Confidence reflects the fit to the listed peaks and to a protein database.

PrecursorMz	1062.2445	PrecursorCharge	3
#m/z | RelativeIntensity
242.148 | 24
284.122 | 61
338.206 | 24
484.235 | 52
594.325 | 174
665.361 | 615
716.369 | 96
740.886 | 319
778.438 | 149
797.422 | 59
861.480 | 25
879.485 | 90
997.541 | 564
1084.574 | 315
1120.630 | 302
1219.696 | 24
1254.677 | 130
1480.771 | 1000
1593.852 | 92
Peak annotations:
int IQ	242.15
int PEG	284.12
b3	338.21
int PEGLS	484.24
b5	594.33
b6	665.36
y6	716.37
y14 2+	740.89
b7	778.44
y15 2+	797.42
b8-H2O	861.48
b8	879.49
y9	997.54
y10	1084.57
b10	1120.63
b11	1219.70
y12	1254.68
y14	1480.77
y15	1593.85
First choice: [Gln->pyro-Glu]-QLIQQALTQLVTDGVLPEGLSPAIQVENAR
Chance of being right: 0.90
Cleavages seen: 13 of 29
Observed mass: 3183.712 Da
Residues the ladder does not order: Q1-I3, Q9-L10, T12-V15, P17-E18, G19-L20, P22-I24, Q25-R30

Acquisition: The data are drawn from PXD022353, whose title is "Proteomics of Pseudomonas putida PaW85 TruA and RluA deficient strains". The sample analysed here came from Pseudomonas putida KT2440. Sample conditions: strain: PaW85 (KT2440 isogenic); material: whole cells; genotype: rluA deletion; medium: M9 glucose + casamino acids; time: mid-log phase. Proteins were digested with trypsin. These spectra were measured on LTQ Orbitrap XL.